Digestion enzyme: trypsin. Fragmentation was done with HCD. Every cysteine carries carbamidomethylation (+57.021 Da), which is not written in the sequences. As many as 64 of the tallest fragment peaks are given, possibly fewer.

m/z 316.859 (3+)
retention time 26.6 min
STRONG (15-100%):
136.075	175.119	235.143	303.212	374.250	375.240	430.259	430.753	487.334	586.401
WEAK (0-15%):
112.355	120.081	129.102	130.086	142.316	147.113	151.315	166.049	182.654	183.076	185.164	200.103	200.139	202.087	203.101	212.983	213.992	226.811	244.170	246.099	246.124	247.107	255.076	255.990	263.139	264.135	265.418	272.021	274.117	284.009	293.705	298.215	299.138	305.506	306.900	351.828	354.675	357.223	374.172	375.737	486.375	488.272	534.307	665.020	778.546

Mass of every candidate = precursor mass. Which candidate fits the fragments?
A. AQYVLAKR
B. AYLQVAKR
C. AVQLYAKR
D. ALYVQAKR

Option A, AQYVLAKR. b and y ion matches: 9 for A, 3 for B, 3 for C and 3 for D.

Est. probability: 99%
Annotated peaks:
136.075: imm. Y
175.119: y1
183.076: b2-NH3
200.103: b2
200.139: int(AK)
235.143: int(YV-CO)
244.170: y4++
263.139: int(YV)
293.705: y5++
303.212: y2
357.223: y3-NH3
374.250: y3
375.240: y6++
430.753: y7-NH3++
487.334: y4
586.401: y5